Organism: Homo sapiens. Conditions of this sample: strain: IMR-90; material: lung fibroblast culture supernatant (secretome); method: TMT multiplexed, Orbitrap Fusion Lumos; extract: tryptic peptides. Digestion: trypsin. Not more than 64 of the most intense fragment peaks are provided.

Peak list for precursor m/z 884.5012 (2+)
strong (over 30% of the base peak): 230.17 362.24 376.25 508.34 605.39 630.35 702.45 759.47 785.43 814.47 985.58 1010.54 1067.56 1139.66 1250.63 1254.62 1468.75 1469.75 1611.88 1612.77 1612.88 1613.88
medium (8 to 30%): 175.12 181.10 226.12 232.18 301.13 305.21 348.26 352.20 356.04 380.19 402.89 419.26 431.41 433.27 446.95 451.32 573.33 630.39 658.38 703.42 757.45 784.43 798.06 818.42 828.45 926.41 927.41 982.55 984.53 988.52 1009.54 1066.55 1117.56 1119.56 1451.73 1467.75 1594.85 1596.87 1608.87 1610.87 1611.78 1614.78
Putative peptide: [TMTpro]-GGPGGPGPQGPPGK[TMTpro] (99%)
Calculated monoisotopic mass: 1766.9925 Da; Precursor error: -2.6 ppm; Explained intensity: 29%; Protein: Collagen alpha-1(III) chain (COL3A1, P02461); Species: Homo sapiens
Peak identities:
* 305.21 = cleaved tag
* 362.24 = b1
* 380.19 = int(PGPQ)
* 419.26 = b2
* 451.32 = y1
* 508.34 = y2
* 573.33 = b4
* 605.39 = y3
* 630.35 = b5
* 702.45 = y4
* 759.47 = y5
* 784.43 = b7
* 1009.54 = b9
* 1066.55 = b10